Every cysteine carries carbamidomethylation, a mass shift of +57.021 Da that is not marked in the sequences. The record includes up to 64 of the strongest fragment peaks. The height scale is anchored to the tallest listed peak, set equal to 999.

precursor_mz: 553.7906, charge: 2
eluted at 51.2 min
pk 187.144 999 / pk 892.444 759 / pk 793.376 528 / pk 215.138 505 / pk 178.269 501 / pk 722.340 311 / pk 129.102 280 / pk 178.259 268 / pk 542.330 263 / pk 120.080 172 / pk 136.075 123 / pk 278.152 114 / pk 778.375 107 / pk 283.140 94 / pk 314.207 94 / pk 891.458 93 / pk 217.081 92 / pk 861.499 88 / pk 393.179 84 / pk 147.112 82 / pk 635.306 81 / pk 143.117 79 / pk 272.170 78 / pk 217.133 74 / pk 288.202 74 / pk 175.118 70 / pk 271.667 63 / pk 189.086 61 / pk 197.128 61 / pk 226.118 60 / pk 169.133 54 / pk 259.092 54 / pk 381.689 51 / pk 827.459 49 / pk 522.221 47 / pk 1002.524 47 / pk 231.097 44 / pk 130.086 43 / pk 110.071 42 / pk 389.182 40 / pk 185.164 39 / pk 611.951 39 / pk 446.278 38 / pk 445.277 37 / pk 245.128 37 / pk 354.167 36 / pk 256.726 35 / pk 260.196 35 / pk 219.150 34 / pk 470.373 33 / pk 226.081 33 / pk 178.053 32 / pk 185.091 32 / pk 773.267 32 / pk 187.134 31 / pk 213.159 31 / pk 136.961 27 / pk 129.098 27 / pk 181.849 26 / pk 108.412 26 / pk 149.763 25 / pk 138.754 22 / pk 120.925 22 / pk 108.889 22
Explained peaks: 147.112 is y1 +K, 278.152 is y2 +M, 393.179 is y3 +D, 522.221 is y4 +E, 635.306 is y5 +L, 722.340 is y6 +S, 793.376 is y7 +A, 892.444 is y8 +V, 215.138 is b2 +TL, 314.207 is b3 +V, 129.102 is y1-H2O, 130.086 is y1-NH3, 197.128 is b2-H2O, 187.144 is a2, 185.164 is int. LV-CO, 213.159 is int. LV
Proposed sequence: TLVASLEDMK
Estimated probability: 0.99
Modifications: none | Elemental formula: C47H83N11O17S | Mass error: -2.0 ppm | Bonds covered: 8 of 9 | From protein: Microtubule-associated protein (MAP2, A0A8I5R684) | Protein positions: 311-320 | Neutral mass: 1105.567 Da | Peptide ends: one end was not made by the enzyme

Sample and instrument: Experimental condition: organism: Papio (baboon). Proteins were subjected to digestion with trypsin. Fragment spectra were generated by HCD and measured on Orbitrap Fusion Lumos.